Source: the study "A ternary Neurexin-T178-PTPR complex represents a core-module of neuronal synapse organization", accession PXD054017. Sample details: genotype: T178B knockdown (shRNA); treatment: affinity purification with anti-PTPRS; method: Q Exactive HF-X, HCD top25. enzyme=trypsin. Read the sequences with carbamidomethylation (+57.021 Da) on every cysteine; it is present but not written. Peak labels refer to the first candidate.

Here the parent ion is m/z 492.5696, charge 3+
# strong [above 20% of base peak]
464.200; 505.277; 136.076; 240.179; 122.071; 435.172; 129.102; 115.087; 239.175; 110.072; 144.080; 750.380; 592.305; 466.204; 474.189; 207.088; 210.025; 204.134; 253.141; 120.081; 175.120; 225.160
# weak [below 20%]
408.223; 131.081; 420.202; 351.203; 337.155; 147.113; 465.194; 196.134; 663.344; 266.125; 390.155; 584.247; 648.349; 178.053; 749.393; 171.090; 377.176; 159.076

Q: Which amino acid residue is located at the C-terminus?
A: The residue is lysine (K).

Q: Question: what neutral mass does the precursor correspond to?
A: Applying (m/z − 1.00728) × 3 yields 1474.687 Da.

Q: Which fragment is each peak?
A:
  110.072 immonium H
  120.081 immonium F
  129.102 y1-H2O
  136.076 immonium Y
  147.113 y1
  204.134 y2
  253.141 y5++
  266.125 b3
  337.155 b4
  351.203 y3
  408.223 y4
  466.204 b5
  505.277 y5
  592.305 y6
  663.344 y7
  750.380 y8

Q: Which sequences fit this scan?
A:
- GAHAEPYSASPGFGK: high

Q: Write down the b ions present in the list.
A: b3, b4 and b5.

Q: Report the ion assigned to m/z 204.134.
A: The ion y2 accounts for m/z 204.134: the last 2 residues (GK), charge 1+.

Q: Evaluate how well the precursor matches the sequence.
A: Using the theoretical m/z of 492.5686, one obtains an error of +1.9 ppm.

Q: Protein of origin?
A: Protocadherin-8 (Pcdh8, D3ZE55, Rattus norvegicus), residues 871 to 885.